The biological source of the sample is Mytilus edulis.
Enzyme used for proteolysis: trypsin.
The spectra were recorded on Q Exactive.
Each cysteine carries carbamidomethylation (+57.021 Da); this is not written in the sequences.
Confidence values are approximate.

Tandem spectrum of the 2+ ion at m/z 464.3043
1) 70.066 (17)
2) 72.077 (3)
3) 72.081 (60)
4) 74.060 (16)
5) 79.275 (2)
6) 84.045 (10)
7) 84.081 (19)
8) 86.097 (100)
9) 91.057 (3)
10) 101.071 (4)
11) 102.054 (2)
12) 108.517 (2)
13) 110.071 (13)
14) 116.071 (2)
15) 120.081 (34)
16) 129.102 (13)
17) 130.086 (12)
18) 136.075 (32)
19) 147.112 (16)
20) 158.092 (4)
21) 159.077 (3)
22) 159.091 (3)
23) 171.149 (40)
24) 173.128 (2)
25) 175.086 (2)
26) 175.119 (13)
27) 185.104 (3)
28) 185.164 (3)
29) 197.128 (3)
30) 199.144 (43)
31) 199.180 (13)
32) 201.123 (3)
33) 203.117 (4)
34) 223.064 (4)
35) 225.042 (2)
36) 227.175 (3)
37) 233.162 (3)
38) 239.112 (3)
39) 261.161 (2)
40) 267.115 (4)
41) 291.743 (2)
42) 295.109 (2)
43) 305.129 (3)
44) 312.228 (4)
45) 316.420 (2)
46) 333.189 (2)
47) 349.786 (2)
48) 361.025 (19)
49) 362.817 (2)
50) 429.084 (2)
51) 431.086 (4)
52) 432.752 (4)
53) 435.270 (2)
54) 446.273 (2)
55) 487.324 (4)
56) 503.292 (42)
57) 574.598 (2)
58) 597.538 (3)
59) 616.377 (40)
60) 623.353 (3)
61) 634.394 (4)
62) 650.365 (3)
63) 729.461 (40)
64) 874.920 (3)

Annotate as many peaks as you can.
175.119 -> y1, 333.189 -> y3, 446.273 -> y4, 503.292 -> y5, 616.377 -> y6, 729.461 -> y7, 199.144 -> b2, 312.228 -> b3, 158.092 -> y1-17, 171.149 -> a2, 159.077 -> int TG, 199.180 -> int IL-28, 227.175 -> int IL, 72.081 -> imm(V), 74.060 -> imm(T), 86.097 -> imm(L/I)

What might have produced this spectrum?
VVILGLTGR
Estimated confidence: confident

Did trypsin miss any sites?
No missed cleavages.

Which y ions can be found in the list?
y1, y3, y4, y5, y6 and y7.

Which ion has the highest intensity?
The signal at m/z 86.097 corresponds to imm(L/I), namely the immonium ion of leucine or isoleucine.